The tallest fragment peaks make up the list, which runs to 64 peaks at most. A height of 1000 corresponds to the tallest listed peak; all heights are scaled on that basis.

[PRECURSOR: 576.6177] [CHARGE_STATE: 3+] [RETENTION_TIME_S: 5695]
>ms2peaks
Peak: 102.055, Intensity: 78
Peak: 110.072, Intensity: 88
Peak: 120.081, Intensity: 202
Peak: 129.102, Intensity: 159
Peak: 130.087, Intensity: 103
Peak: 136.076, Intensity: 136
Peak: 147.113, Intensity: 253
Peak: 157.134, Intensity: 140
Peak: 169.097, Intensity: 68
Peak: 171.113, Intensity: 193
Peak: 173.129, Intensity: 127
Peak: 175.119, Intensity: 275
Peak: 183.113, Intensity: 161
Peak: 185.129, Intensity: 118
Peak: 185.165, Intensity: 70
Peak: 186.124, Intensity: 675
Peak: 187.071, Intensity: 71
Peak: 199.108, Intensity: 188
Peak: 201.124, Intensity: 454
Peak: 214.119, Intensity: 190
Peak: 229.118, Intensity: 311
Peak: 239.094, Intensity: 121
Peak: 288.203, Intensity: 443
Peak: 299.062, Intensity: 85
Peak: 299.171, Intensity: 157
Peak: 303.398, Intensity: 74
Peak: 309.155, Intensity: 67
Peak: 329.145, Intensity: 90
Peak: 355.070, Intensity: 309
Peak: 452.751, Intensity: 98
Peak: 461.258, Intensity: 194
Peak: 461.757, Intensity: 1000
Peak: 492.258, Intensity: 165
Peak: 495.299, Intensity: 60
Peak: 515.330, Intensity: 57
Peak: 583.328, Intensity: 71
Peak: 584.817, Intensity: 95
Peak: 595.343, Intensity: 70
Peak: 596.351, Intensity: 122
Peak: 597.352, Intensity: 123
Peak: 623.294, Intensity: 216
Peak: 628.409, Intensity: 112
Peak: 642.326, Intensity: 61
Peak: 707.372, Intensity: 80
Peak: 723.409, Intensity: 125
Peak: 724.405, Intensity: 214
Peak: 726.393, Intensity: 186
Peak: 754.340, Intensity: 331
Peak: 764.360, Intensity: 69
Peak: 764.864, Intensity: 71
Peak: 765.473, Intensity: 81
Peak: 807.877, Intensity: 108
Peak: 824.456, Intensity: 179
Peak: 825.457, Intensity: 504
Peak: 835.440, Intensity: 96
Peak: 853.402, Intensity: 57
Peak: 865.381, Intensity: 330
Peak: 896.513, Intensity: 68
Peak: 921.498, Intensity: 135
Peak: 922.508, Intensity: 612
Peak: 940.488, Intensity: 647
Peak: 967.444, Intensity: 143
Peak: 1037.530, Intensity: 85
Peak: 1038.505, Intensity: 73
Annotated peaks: 201.124 -> b2 | 175.119 -> y1 | 183.113 -> b2-H2O | 173.129 -> a2 | 628.409 -> y5 | 807.877 -> y14++ | 584.817 -> y10++ | 110.072 -> immonium H | 765.473 -> y6 | 102.055 -> immonium E | 764.864 -> y13++ iso1 | 764.360 -> y13++ | 896.513 -> y7 | 642.326 -> y11++ | 515.330 -> y4
Candidate sequences:
#1 LSDEDGTNMHLQLVR (good)
Chemical formula: C71H118N22O26S
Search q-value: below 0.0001
Species: Homo sapiens
Measured neutral mass: 1726.831 Da

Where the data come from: Material from Homo sapiens was analysed. Tissue lysed in 5% SDS, S-Trap digestion with trypsin, nanoUPLC C18 (T3 HSS) 150 min gradient, Q Exactive HFX, data-dependent acquisition Top20. Sample conditions: material: brain tissue; clinical group: idiopathic Parkinson's disease. Proteolysis: trypsin. These are HCD spectra.